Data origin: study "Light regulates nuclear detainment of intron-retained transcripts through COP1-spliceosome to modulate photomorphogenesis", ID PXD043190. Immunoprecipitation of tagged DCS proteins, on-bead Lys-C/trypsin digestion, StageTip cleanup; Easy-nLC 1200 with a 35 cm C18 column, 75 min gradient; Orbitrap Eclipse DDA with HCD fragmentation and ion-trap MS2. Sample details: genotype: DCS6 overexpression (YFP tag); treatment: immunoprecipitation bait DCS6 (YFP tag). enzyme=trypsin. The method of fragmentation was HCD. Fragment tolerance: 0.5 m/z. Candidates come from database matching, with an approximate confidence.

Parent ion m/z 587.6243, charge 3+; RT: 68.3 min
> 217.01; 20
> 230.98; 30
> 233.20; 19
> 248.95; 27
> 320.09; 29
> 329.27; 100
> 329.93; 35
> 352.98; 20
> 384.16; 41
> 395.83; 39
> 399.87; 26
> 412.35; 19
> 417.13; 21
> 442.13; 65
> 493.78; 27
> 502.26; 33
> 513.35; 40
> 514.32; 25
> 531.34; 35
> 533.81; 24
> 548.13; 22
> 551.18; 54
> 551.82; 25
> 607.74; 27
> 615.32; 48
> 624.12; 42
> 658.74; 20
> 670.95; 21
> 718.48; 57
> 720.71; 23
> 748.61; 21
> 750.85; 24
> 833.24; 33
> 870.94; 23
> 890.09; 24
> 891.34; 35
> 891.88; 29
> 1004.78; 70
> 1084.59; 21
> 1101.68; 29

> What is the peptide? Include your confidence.
FNDGLLPNGDFELGPR
Probability correct: 99%

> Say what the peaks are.
329.27: y(3)
1004.78: y(9)
442.13: y(4)
718.48: y(6)
551.18: y(10)^2+
513.35: b(10)-H2O^2+
833.24: y(7)
1101.68: y(10)
493.78: y(9)-H2O^2+
607.74: y(11)^2+
750.85: y(14)^2+
417.13: b(4)-NH3 or y(7)^2+
1084.59: y(10)-NH3